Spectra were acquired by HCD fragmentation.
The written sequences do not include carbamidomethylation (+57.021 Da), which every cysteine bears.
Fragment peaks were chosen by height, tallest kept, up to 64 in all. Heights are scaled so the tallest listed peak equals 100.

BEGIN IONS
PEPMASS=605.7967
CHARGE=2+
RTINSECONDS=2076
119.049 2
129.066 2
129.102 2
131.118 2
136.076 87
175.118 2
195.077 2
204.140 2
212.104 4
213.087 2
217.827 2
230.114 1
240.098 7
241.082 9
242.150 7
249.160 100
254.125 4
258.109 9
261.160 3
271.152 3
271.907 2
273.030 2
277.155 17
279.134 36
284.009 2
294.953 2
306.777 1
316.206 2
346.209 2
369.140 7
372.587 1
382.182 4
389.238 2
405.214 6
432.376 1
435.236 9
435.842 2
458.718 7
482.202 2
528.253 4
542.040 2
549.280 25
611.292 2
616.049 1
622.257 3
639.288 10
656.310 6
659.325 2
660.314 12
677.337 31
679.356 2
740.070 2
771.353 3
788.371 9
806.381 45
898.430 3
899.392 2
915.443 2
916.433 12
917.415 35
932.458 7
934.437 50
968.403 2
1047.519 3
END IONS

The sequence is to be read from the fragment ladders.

Precursor m/z = 605.7967, charge = 2+, neutral mass = 1209.579 Da.

y ions: C-terminus first, starting mass water plus a proton (19.018):
y2 279.134: +260.116 = a gap that fits L/I + M(+15.99), or P + Y (order open)
y3 435.236: +156.102 = R
y4 549.280: +114.044 = N
y5 677.337: +128.057 = Q
y6 806.381: +129.044 = E
y7 934.437: +128.056 = Q
y8 1047.519: +113.082 = L/I
From the final y ion to the whole peptide (MH+): 163.07 = Y

In the b series, reading runs from the N-terminus and begins at a proton (1.007):
b2 277.155: +276.148 = a gap that fits L/I + Y (order open)
b3 405.214: +128.059 = Q
b(n) 932.458: +527.244 = a gap of unknown composition
What is left from the last b ion to MH+ less water: 260.12 = a gap that fits L/I + M(+15.99), or P + Y (order open)

The steps fix YLQEQNR<gap 260.116>, where a mass stands for residues that they leave open. Any L could be I.

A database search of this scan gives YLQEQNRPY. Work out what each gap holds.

260.116 = PY (calculated 260.116)
Whole peptide: calculated 1209.578 Da, measured 1209.579.

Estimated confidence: near certain, 99%
Fragment annotation: {"a2": 249.160, "Imm-Y": 136.076, "y7": 934.437, "y6": 806.381, "y2": 279.134, "y7-NH3": 917.415, "y5": 677.337, "y4": 549.280, "b2": 277.155, "y5-NH3": 660.314, "y7-H2O": 916.433, "y3": 435.236, "int(QE)": 258.109, "y6-H2O": 788.371, "int(LQ)": 242.150, "y7-H2O++": 458.718, "b7": 932.458, "int(QE-H2O)": 240.098, "b3": 405.214, "int(EQNR)": 528.253, "y8": 1047.519, "int(NR)": 271.152, "b7-NH3": 915.443, "int(QE-CO)": 230.114}